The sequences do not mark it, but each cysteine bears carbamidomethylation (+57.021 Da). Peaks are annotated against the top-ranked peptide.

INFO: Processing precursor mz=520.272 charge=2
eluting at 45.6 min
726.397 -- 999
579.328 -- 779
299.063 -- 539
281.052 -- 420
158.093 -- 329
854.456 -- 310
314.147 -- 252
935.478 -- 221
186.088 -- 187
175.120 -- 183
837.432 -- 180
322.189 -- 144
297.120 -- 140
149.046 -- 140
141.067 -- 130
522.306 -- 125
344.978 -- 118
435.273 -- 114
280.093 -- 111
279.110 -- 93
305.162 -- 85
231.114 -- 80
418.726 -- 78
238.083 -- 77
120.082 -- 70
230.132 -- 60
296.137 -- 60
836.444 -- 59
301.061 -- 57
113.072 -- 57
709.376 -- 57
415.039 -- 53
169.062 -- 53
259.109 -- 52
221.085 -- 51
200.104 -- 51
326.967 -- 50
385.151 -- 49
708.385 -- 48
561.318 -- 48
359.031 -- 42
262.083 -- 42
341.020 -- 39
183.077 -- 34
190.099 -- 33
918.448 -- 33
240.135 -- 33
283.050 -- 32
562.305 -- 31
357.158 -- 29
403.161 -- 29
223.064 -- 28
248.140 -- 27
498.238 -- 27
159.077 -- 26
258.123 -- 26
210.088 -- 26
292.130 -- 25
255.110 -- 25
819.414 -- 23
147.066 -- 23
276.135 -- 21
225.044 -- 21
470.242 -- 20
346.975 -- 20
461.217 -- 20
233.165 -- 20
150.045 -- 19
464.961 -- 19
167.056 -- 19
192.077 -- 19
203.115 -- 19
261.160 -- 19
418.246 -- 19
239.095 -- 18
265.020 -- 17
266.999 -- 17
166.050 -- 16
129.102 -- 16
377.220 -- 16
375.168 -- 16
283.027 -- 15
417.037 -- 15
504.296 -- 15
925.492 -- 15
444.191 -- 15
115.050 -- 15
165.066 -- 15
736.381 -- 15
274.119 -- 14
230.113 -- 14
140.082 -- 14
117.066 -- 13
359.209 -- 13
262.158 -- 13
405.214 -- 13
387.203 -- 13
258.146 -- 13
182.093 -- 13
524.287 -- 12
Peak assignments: y1 = 175.12 | y2 = 322.19 | y3 = 435.27 | y4 = 522.31 | y5 = 579.33 | y6 = 726.40 | y7 = 854.46 | y8 = 925.49 | b2 = 186.09 | b3 = 314.15 | b4 = 461.22 | y2-NH3 = 305.16 | y3-NH3 = 418.25 | y4-H2O = 504.30 | y5-H2O = 561.32 | y5-NH3 = 562.31 | y6-H2O = 708.39 | y6-NH3 = 709.38 | y7-H2O = 836.44 | y7-NH3 = 837.43 | y7-H2O++ = 418.73 | b2-NH3 = 169.06 | b3-H2O = 296.14 | b3-NH3 = 297.12 | b4-NH3 = 444.19 | a2 = 158.09 | int AQ = 200.10 | int LF-CO = 233.17 | int GSL-H2O = 240.14 | int QF-CO = 248.14 | int GSL = 258.15 | int LF = 261.16 | int FGS-H2O = 274.12 | int QF = 276.14 | int FGS = 292.13 | int FGSL = 405.21 | F immonium = 120.08
Top candidate: NAQFGSLFR (50%); else NAQFGSIFR (50%)
The I/L forms fit the peaks equally well.
Measured neutral mass: 1038.529 Da

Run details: The sample comes from Homo sapiens. The peptide ions were fragmented by HCD.